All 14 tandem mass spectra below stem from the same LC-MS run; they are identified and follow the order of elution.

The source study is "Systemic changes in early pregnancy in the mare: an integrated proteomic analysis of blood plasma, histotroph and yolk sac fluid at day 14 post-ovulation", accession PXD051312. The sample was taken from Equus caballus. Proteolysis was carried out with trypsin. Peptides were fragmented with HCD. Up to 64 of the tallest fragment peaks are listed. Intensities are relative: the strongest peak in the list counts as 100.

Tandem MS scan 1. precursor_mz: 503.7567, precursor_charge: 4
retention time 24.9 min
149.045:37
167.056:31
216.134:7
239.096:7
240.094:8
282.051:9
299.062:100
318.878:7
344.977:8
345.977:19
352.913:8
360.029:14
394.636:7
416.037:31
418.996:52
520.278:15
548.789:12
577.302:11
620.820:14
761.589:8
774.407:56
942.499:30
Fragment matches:
| m/z | ion |
|---|---|
| 520.28 | y_10²⁺ |
| 548.79 | y_11²⁺ |
| 577.30 | y_12²⁺ |
| 620.82 | y_13²⁺ |
| 774.41 | y_7 |
| 942.50 | y_9 |
Likeliest peptide: VSKQEEASGGPPAPKAESSR, fairly confident, 90%
Mods: none
Molecular formula: C83H138N26O32
Precursor mass error: +0.3 ppm
Share of listed intensity explained: 28%
Cleavages seen: 6 of 19
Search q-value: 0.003

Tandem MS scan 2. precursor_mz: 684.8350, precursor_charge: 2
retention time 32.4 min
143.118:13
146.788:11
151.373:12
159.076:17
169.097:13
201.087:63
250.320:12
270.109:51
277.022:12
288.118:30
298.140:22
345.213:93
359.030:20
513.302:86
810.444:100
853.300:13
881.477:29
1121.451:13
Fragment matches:
| m/z | ion |
|---|---|
| 159.08 | b_2 |
| 169.10 | AP internal |
| 201.09 | EA internal |
| 270.11 | b_3-H2O |
| 288.12 | b_3 |
| 298.14 | EAP internal |
| 345.21 | y_3 |
| 513.30 | y_5 |
| 810.44 | y_8 |
| 881.48 | y_9 |
Likeliest peptide: ASEAEAPAEPAPTK, fairly confident, 90%
Mods: none
Molecular formula: C58H93N15O23
Precursor mass error: -1.0 ppm
Share of listed intensity explained: 82%
Cleavages seen: 6 of 13
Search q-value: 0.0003

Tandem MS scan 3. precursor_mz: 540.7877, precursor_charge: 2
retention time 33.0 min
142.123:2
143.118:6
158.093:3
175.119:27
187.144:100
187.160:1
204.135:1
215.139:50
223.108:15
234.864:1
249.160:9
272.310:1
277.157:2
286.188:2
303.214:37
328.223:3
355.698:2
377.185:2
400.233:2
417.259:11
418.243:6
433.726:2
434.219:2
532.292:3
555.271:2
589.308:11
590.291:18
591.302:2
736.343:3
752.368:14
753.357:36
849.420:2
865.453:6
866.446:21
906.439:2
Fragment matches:
| m/z | ion |
|---|---|
| 158.09 | y_1-NH3 |
| 175.12 | y_1 |
| 187.14 | a_2 |
| 215.14 | b_2 |
| 249.16 | IY-CO internal |
| 277.16 | IY internal |
| 286.19 | y_2-NH3 |
| 303.21 | y_2 |
| 328.22 | b_3 |
| 377.19 | y_6²⁺ |
| 400.23 | y_3-H2O |
| 418.24 | y_3 |
| 433.73 | y_7²⁺ |
| 590.29 | y_5 |
| 753.36 | y_6 |
| 849.42 | y_7-NH3 |
| 866.45 | y_7 |
Likeliest peptide: TLIYGDDKR, confident, 99%
Mods: none
Molecular formula: C47H77N13O16
Precursor mass error: -0.3 ppm
Share of listed intensity explained: 79%
Cleavages seen: 6 of 8
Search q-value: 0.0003

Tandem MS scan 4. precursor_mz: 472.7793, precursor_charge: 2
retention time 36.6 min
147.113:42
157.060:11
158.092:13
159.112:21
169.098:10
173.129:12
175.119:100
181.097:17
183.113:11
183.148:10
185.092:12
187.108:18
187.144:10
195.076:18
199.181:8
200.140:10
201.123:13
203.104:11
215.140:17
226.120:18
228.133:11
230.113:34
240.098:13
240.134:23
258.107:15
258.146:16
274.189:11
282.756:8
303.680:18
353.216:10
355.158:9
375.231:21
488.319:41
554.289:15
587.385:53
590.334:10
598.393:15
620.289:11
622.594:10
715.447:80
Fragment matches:
| m/z | ion |
|---|---|
| 158.09 | y_1-NH3 |
| 173.13 | TV-CO internal |
| 175.12 | y_1 |
| 183.11 | TV-H2O internal |
| 187.14 | IT-CO internal |
| 200.14 | QV-CO internal |
| 201.12 | TV internal |
| 215.14 | IT internal |
| 228.13 | QV internal |
| 230.11 | b_2 |
| 274.19 | y_2 |
| 375.23 | y_3 |
| 488.32 | y_4 |
| 587.39 | y_5 |
| 715.45 | y_6 |
Likeliest peptide: TQQVITVR, confident, 99%
Mods: none
Molecular formula: C40H73N13O13
Precursor mass error: -1.1 ppm
Share of listed intensity explained: 54%
Cleavages seen: 6 of 7
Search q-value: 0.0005

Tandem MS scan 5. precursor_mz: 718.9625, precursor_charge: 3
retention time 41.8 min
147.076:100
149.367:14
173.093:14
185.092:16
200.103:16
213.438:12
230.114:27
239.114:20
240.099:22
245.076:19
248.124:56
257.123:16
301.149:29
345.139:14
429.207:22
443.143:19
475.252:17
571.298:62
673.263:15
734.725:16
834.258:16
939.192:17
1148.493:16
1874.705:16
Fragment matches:
| m/z | ion |
|---|---|
| 147.08 | y_1 |
| 173.09 | b_2 |
| 200.10 | AQ internal |
| 230.11 | y_2-H2O |
| 245.08 | DE internal |
| 248.12 | y_2 |
| 257.12 | QQ internal |
| 301.15 | b_3 |
| 345.14 | QTD internal |
| 429.21 | b_4 |
Likeliest peptide: TAQQMDEDTAQQTDQDTTQ, fairly confident, 90%
Mods: none
Molecular formula: C82H131N25O41S
Precursor mass error: +0.1 ppm
Share of listed intensity explained: 53%
Cleavages seen: 5 of 18
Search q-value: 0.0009

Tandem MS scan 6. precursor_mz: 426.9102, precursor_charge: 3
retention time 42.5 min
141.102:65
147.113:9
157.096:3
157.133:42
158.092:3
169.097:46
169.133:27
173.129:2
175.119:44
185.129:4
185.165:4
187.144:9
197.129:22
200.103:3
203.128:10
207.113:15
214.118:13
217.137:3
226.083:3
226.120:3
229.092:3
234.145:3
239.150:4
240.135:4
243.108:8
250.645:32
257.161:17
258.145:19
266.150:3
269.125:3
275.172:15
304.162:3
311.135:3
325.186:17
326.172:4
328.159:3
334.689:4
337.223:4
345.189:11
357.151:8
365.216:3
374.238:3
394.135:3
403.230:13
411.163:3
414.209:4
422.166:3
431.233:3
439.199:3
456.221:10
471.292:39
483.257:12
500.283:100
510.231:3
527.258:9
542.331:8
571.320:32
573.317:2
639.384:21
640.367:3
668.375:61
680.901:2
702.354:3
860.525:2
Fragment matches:
| m/z | ion |
|---|---|
| 147.11 | y_1 |
| 214.12 | b_2 |
| 257.16 | y_2-H2O |
| 258.15 | y_2-NH3 |
| 275.17 | y_2 |
| 311.14 | b_3-NH3 |
| 328.16 | b_3 |
| 374.24 | y_3 |
| 439.20 | b_4-NH3 |
| 456.22 | b_4 |
| 471.29 | y_4 |
| 510.23 | b_5-NH3 |
| 527.26 | b_5 |
| 542.33 | y_5 |
| 639.38 | y_6 |
Likeliest peptide: VNNQALPAPVQK, confident, 99%
Mods: none
Molecular formula: C56H95N17O17
Precursor mass error: -0.3 ppm
Share of listed intensity explained: 21%
Cleavages seen: 10 of 11
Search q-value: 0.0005

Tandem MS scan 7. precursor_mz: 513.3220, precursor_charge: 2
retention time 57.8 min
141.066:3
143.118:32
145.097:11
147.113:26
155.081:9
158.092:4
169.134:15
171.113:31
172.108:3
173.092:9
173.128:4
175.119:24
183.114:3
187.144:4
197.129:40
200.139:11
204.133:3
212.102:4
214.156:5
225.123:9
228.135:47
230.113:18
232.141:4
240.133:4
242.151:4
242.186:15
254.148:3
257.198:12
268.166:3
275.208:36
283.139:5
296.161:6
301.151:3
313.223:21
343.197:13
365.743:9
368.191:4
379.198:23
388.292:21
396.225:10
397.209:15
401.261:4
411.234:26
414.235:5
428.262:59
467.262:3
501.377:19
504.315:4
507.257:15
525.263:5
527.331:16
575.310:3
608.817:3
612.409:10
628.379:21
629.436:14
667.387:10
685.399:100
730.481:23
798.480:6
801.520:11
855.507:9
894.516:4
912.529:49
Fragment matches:
| m/z | ion |
|---|---|
| 147.11 | y_1 |
| 197.13 | a_2 |
| 225.12 | b_2 |
| 257.20 | y_2-H2O |
| 268.17 | a_3 |
| 275.21 | y_2 |
| 283.14 | ATQ-H2O internal |
| 296.16 | b_3 |
| 301.15 | ATQ internal |
| 343.20 | TQI internal |
| 365.74 | y_6²⁺ |
| 379.20 | b_4-H2O |
| 388.29 | y_3 |
| 397.21 | b_4 |
| 401.26 | y_7²⁺ |
| 414.24 | LATQ internal |
| 501.38 | y_4 |
| 504.32 | parent-H2O²⁺ |
| 507.26 | b_5-H2O |
| 525.26 | b_5 |
| 612.41 | y_5-NH3 |
| 629.44 | y_5 |
| 730.48 | y_6 |
| 801.52 | y_7 |
Likeliest peptide: [Gln->pyro-Glu]-QLATQIIKK, confident, 99%
Mods: cyclisation to pyroglutamate on the N-terminus
Molecular formula: C47H84N12O13
Precursor mass error: +1.3 ppm
Share of listed intensity explained: 35%
Cleavages seen: 7 of 8
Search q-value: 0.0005

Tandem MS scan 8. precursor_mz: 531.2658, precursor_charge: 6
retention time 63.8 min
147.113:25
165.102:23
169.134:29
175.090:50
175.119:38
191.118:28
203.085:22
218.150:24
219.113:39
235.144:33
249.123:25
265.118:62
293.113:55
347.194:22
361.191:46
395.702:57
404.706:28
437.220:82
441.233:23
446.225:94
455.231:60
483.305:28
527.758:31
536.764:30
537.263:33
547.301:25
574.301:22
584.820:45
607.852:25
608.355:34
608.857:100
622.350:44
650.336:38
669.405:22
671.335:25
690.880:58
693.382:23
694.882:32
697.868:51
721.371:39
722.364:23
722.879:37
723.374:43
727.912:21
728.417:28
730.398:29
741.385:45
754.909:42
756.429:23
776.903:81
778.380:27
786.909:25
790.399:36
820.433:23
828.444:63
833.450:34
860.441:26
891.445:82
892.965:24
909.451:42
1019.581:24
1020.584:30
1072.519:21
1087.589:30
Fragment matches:
| m/z | ion |
|---|---|
| 147.11 | y_1 |
| 361.19 | b_7²⁺ |
| 395.70 | b_8-H2O²⁺ |
| 404.71 | b_8²⁺ |
| 446.23 | b_9-H2O²⁺ |
| 455.23 | b_9²⁺ |
| 483.31 | y_4-CH4SO |
| 527.76 | b_10-H2O²⁺ |
| 536.76 | b_10²⁺ |
| 537.26 | b_10²⁺ 13C |
| 547.30 | y_4 |
| 650.34 | b_6 |
| 669.41 | y_6-CH4SO |
| 671.34 | y_16³⁺ |
| 690.88 | y_12-CH4SO²⁺ |
| 693.38 | a_7 |
| 721.37 | b_7 |
| 722.88 | y_12²⁺ |
| 723.37 | y_12²⁺ 13C |
| 754.91 | y_13-CH4SO²⁺ |
| 786.91 | y_13²⁺ |
| 790.40 | b_8-H2O |
| 820.43 | y_7 |
| 828.44 | y_14-CH4SO²⁺ |
| 860.44 | y_14²⁺ |
| 891.45 | b_9-H2O |
| 909.45 | b_9 |
| 1072.52 | b_10 |
| 1087.59 | y_10-CH4SO |
Likeliest peptide: LHRDAGASTYVYEFQHRPSFSSVM[Oxidation]RPK, fairly confident, 90%
Mods: oxidation on M24
Molecular formula: C141H212N42O41S
Precursor mass error: -0.1 ppm
Share of listed intensity explained: 47%
Cleavages seen: 12 of 26
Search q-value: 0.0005

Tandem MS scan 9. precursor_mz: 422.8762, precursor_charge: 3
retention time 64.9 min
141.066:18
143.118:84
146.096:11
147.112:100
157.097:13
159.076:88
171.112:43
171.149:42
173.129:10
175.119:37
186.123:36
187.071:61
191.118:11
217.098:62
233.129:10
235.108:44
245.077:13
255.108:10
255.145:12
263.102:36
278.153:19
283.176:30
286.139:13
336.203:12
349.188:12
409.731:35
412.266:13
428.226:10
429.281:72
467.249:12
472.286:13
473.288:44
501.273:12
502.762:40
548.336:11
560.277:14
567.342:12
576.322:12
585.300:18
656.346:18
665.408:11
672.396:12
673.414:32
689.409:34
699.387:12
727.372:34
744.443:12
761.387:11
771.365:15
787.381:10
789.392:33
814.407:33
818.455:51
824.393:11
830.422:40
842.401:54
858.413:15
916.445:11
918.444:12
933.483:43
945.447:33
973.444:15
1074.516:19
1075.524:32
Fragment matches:
| m/z | ion |
|---|---|
| 147.11 | y_1 |
| 235.11 | a_2 |
| 263.10 | b_2 |
| 278.15 | y_2 |
| 349.19 | y_3 |
| 409.73 | y_7²⁺ |
| 412.27 | LRAA internal |
| 467.25 | y_8²⁺ |
| 502.76 | y_9²⁺ |
| 560.28 | y_10²⁺ |
| 576.32 | y_5 |
| 689.41 | y_6 |
| 818.46 | y_7 |
| 916.45 | y_8-NH3 |
| 933.48 | y_8 |
Likeliest peptide: FDADELRAAMK, confident, 99%
Mods: none
Molecular formula: C54H87N15O18S
Precursor mass error: -0.5 ppm
Share of listed intensity explained: 27%
Cleavages seen: 9 of 10
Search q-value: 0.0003

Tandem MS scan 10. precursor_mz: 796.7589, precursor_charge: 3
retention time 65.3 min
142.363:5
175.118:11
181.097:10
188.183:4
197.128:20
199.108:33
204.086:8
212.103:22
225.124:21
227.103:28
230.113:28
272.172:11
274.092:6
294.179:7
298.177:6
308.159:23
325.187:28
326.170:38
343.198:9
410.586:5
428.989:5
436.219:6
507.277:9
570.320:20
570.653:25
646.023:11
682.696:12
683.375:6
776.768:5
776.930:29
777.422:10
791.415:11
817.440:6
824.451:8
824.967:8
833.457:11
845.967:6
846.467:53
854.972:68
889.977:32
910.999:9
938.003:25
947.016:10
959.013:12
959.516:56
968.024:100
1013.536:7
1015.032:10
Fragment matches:
| m/z | ion |
|---|---|
| 175.12 | y_1 |
| 181.10 | PT-H2O internal |
| 197.13 | a_2 |
| 199.11 | PT internal |
| 212.10 | TQ-H2O internal |
| 225.12 | b_2 |
| 227.10 | PE internal |
| 230.11 | TQ internal |
| 272.17 | y_2 |
| 298.18 | a_3 |
| 308.16 | b_3-H2O |
| 325.19 | LTQ-H2O internal |
| 326.17 | b_3 |
| 343.20 | LTQ internal |
| 436.22 | b_4-H2O |
| 507.28 | y_9²⁺ |
| 845.97 | y_15-H2O²⁺ |
| 846.47 | y_15-NH3²⁺ |
| 854.97 | y_15²⁺ |
| 959.01 | y_17-H2O²⁺ |
| 959.52 | y_17-NH3²⁺ |
| 968.02 | y_17²⁺ |
| 1013.54 | y_9 |
Likeliest peptide: [Gln->pyro-Glu]-QLTQPEPTLVREPTQATSRPR, fairly confident, 90%
Mods: cyclisation to pyroglutamate on the N-terminus
Molecular formula: C102H170N32O34
Precursor mass error: -0.4 ppm
Share of listed intensity explained: 68%
Cleavages seen: 7 of 20
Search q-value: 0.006

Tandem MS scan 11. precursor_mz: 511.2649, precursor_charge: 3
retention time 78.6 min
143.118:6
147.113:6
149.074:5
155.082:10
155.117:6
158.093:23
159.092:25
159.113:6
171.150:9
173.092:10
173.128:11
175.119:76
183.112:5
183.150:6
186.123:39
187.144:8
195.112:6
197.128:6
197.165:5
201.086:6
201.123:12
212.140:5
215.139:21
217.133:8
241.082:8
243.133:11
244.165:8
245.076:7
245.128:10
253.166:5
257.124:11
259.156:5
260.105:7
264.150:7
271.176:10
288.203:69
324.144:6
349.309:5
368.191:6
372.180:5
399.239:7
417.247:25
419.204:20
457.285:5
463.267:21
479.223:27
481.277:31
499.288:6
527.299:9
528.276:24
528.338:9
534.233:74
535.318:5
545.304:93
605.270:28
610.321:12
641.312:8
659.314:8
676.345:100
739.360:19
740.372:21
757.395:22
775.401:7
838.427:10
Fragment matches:
| m/z | ion |
|---|---|
| 158.09 | y_1-NH3 |
| 173.09 | a_2 |
| 175.12 | y_1 |
| 186.12 | GK internal |
| 201.09 | b_2 |
| 215.14 | LE-CO internal |
| 243.13 | LE internal |
| 260.11 | MQ internal |
| 264.15 | y_4-H2O²⁺ |
| 271.18 | y_2-NH3 |
| 288.20 | y_2 |
| 368.19 | b_4-H2O |
| 399.24 | y_3-H2O |
| 417.25 | y_3 |
| 481.28 | b_5-H2O |
| 499.29 | b_5 |
| 527.30 | y_4-H2O |
| 528.28 | y_4-NH3 |
| 545.30 | y_4 |
| 610.32 | b_6-H2O |
| 659.31 | y_5-NH3 |
| 676.35 | y_5 |
| 739.36 | b_7-H2O |
| 838.43 | b_8-H2O |
Likeliest peptide: EAGKLEEVMQELR, confident, 99%
Mods: none
Molecular formula: C64H110N18O23S
Precursor mass error: +1.1 ppm
Share of listed intensity explained: 58%
Cleavages seen: 7 of 12
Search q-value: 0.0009

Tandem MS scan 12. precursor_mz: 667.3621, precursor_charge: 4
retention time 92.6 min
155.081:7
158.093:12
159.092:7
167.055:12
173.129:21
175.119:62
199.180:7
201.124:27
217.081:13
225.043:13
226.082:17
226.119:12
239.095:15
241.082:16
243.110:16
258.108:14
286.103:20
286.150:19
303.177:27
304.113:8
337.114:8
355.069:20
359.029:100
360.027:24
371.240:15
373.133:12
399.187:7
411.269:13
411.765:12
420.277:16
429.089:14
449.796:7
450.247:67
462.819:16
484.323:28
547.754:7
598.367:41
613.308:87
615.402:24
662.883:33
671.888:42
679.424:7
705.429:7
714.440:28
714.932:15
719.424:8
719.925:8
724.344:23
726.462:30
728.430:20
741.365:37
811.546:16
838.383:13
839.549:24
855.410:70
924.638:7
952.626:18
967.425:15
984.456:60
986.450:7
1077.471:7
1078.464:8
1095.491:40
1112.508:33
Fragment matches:
| m/z | ion |
|---|---|
| 158.09 | y_1-NH3 |
| 173.13 | LS-CO internal |
| 175.12 | y_1 |
| 201.12 | LS internal |
| 217.08 | SE internal |
| 243.11 | NQ internal |
| 258.11 | QE internal |
| 286.10 | SSE-H2O internal |
| 286.15 | y_2-NH3 |
| 303.18 | y_2 |
| 304.11 | SSE internal |
| 371.24 | b_3 |
| 411.27 | b_7-H2O²⁺ |
| 411.77 | b_7-NH3²⁺ |
| 420.28 | b_7²⁺ |
| 450.25 | y_3 |
| 484.32 | b_4 |
| 547.75 | y_8-H2O²⁺ |
| 598.37 | b_5 |
| 613.31 | y_4 |
| 662.88 | b_12-H2O²⁺ |
| 671.89 | b_12²⁺ |
| 719.42 | b_13-H2O²⁺ |
| 719.93 | b_13-H2O²⁺ 13C |
| 724.34 | y_5-NH3 |
| 726.46 | b_6 |
| 728.43 | b_13²⁺ |
| 741.37 | y_5 |
| 811.55 | a_7 |
| 838.38 | y_6-NH3 |
| 839.55 | b_7 |
| 855.41 | y_6 |
| 924.64 | a_8 |
| 952.63 | b_8 |
| 967.43 | y_7-NH3 |
| 984.46 | y_7 |
| 1095.49 | y_8-NH3 |
| 1112.51 | y_8 |
Likeliest peptide: RITINKILSSESLVQENQYFQR, confident, 99%
Mods: none
Molecular formula: C117H192N34O37
Precursor mass error: +0.2 ppm
Share of listed intensity explained: 71%
Cleavages seen: 16 of 21
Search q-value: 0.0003

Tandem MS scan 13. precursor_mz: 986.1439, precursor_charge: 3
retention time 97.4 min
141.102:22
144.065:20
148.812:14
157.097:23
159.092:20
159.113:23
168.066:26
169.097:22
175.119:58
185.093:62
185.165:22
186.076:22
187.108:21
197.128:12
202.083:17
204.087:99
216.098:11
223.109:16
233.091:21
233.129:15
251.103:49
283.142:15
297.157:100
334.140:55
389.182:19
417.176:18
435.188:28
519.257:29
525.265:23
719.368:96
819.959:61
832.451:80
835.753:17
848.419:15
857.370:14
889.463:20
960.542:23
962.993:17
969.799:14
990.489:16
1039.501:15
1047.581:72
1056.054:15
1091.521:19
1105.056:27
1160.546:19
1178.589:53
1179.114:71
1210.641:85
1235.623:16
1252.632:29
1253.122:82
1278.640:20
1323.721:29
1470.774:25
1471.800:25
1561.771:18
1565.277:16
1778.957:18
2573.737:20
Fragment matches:
| m/z | ion |
|---|---|
| 175.12 | y_1 |
| 223.11 | a_2 |
| 233.09 | b_2-H2O |
| 251.10 | b_2 |
| 297.16 | PAQ internal |
| 334.14 | b_3-H2O |
| 435.19 | b_4-H2O |
| 519.26 | y_4 |
| 525.27 | PAQLD internal |
| 719.37 | y_6 |
| 832.45 | y_7 |
| 889.46 | y_15²⁺ |
| 960.54 | y_8 |
| 990.49 | y_17²⁺ |
| 1039.50 | y_18-NH3²⁺ |
| 1047.58 | y_9 |
| 1210.64 | y_10 |
| 1252.63 | y_22²⁺ |
| 1323.72 | y_11 |
Likeliest peptide: YSTTPAQLDSDGSYFLYSKLTVETNR, confident, 99%
Mods: none
Molecular formula: C131H198N32O46
Precursor mass error: -1.3 ppm
Share of listed intensity explained: 44%
Cleavages seen: 12 of 25
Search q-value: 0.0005

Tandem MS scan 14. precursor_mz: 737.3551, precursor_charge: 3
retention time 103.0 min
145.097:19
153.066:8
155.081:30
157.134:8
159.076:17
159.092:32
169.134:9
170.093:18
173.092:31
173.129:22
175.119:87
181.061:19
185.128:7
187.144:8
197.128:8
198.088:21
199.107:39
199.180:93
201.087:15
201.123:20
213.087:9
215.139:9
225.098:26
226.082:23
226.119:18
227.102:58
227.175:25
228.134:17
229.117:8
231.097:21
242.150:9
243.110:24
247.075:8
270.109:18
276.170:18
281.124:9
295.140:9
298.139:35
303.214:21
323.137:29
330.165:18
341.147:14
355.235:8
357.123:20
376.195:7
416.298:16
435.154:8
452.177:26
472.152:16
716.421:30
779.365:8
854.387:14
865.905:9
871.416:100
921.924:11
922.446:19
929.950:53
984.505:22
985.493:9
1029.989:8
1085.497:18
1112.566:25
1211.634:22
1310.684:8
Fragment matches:
| m/z | ion |
|---|---|
| 175.12 | y_1 |
| 198.09 | a_2 |
| 226.08 | b_2 |
| 295.14 | a_3 |
| 298.14 | PEA internal |
| 323.14 | b_3 |
| 330.17 | TEV internal |
| 341.15 | NPE internal |
| 376.20 | y_3 |
| 435.15 | b_4-NH3 |
| 452.18 | b_4 |
| 854.39 | y_7-NH3 |
| 871.42 | y_7 |
| 984.51 | y_8 |
| 1112.57 | y_9 |
| 1211.63 | y_10 |
| 1310.68 | y_11 |
Likeliest peptide: [Gln->pyro-Glu]-QNPEAFTEVVQLPNHFSNR, fairly confident, 90%
Mods: cyclisation to pyroglutamate on the N-terminus
Molecular formula: C98H144N28O31
Precursor mass error: -5.3 ppm
Share of listed intensity explained: 34%
Cleavages seen: 10 of 18
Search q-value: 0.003